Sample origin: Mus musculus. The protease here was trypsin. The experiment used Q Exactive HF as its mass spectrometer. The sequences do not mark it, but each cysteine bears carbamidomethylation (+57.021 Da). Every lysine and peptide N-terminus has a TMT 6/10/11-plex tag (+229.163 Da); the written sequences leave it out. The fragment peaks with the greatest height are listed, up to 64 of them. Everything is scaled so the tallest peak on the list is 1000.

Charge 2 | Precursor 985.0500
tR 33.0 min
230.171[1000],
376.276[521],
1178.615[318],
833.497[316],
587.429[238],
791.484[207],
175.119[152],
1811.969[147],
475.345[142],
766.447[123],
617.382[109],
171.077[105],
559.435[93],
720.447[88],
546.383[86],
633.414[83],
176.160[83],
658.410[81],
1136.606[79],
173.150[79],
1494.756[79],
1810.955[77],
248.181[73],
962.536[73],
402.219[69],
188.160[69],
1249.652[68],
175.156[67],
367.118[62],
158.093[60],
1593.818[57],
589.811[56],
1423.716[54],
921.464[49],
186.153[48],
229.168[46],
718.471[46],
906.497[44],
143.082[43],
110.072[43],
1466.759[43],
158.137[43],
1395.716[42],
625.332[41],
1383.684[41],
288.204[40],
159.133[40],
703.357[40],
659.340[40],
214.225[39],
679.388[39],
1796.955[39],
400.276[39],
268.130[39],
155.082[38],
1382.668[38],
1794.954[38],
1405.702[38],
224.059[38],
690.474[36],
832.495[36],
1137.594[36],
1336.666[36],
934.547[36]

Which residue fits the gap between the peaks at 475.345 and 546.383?
A residue mass of 71.037, that of alanine (A), matches the observed gap of 71.038.

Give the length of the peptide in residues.
The peptide is 12 residues long.

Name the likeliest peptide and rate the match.
KMDETDASSAVK (99%)

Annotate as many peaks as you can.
{"230.171": "intact tag", "376.276": "y1", "475.345": "y2", "546.383": "y3", "559.435": "a1", "587.429": "b1", "589.811": "b6^2", "625.332": "b7^2", "633.414": "y4", "690.474": "a2", "703.357": "b9-H2O^2", "718.471": "b2", "720.447": "y5", "791.484": "y6", "833.497": "b3", "934.547": "a4", "962.536": "b4", "1136.606": "y9", "1178.615": "b6", "1249.652": "b7", "1382.668": "y11", "1395.716": "a9", "1405.702": "b9-H2O", "1423.716": "b9", "1466.759": "a10", "1494.756": "b10", "1593.818": "b11"}

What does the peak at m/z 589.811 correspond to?
m/z 589.811 is assigned as b6^2, that is, the first 6 residues (KMDETD), charge 2+.

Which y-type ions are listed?
y1, y2, y3, y4, y5, y6, y9 and y11.